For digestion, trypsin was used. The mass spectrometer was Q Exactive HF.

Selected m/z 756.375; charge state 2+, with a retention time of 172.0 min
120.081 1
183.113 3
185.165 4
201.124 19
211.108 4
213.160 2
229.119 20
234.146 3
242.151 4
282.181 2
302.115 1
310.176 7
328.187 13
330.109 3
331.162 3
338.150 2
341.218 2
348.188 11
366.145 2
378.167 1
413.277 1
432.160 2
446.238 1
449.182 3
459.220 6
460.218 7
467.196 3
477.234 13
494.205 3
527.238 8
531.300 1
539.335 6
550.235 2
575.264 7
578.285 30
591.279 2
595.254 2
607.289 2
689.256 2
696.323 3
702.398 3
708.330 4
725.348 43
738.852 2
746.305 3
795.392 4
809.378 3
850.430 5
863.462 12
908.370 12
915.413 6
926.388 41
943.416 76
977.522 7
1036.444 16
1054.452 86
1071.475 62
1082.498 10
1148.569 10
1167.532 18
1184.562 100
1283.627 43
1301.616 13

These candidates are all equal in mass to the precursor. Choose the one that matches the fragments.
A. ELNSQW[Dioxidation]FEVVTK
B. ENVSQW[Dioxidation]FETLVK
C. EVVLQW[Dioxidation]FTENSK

Candidate C, EVVLQW[Dioxidation]FTENSK.

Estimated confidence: 0.90
Peak identities:
1184.56	y9
1054.45	y8-NH3
943.42	y7
1071.48	y8
1283.63	y10
725.35	y6
926.39	y7-NH3
578.29	y5
229.12	b2
201.12	a2
1167.53	y9-NH3
328.19	b3
477.23	y4
348.19	y3
527.24	y8-H2O^2+
460.22	int LQW[Dioxidation]
310.18	b3-H2O
459.22	y4-H2O
185.17	int VL-CO
211.11	b2-H2O
242.15	int LQ
494.21	int QW[Dioxidation]F
467.20	int W[Dioxidation]FT
331.16	y3-NH3
449.18	int W[Dioxidation]FT-H2O
234.15	y2
338.15	int W[Dioxidation]F-CO
607.29	int LQW[Dioxidation]F
366.15	int W[Dioxidation]F
341.22	int VLQ
213.16	int VL
595.25	int QW[Dioxidation]FT
378.17	int FTE
120.08	Imm-F